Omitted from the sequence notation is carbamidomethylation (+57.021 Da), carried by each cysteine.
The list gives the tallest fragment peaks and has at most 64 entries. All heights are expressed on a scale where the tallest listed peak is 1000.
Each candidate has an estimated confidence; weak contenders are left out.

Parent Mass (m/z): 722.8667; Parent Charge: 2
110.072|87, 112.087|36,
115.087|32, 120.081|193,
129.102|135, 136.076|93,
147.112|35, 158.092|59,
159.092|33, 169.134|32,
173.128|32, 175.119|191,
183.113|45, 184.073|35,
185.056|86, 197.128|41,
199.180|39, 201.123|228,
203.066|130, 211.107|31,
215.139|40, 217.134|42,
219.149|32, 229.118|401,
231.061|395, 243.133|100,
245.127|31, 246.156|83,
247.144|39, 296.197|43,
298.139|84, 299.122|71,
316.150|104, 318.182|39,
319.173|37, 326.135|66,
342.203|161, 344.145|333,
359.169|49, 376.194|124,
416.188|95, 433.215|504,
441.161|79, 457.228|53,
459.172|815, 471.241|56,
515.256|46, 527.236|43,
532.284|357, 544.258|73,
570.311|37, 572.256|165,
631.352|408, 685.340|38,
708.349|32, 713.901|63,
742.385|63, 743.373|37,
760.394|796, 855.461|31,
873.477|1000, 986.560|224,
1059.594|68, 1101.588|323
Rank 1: DDIDIIEVVGGGSR, probability 0.99
Modified residues: none | Elemental formula: C60H101N17O24 | Error: -1.2 ppm | Share of listed intensity explained: 82% | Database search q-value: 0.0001 | Taxon: Neurospora crassa | Measured neutral mass: 1443.719 Da
Labelled peaks:
175.119  y1
319.173  y3
376.194  y4
433.215  y5
532.284  y6
631.352  y7
760.394  y8
873.477  y9
986.560  y10
1101.588  y11
231.061  b2
344.145  b3
459.172  b4
572.256  b5
685.340  b6
158.092  y1-NH3
245.127  y2-NH3
359.169  y4-NH3
416.188  y5-NH3
515.256  y6-NH3
742.385  y8-H2O
743.373  y8-NH3
855.461  y9-H2O
326.135  b3-H2O
441.161  b4-H2O
203.066  a2
316.150  a3
544.258  a5
201.123  internal DI-CO
215.139  internal IE-CO
229.118  internal DI
243.133  internal IE
342.203  internal IDI
457.228  internal DIDI
471.241  internal DIIE
112.087  Imm-R-NH3

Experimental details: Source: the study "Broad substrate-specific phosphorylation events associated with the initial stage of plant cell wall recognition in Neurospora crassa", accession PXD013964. Sample origin: Neurospora crassa. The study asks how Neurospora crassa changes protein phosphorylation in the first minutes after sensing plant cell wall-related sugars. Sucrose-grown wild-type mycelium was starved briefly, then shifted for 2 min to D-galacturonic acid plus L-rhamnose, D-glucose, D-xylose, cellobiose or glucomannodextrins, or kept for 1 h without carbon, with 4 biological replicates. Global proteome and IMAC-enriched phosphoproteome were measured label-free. Conditions of this sample: strain: FGSC 2489; genotype: wild type; medium: Vogel's salts, pre-grown on 2% sucrose; treatment: glucomannodextrins; dose: 2 mM; time: 2 minute. The proteins underwent trypsin digestion. Run on Q Exactive.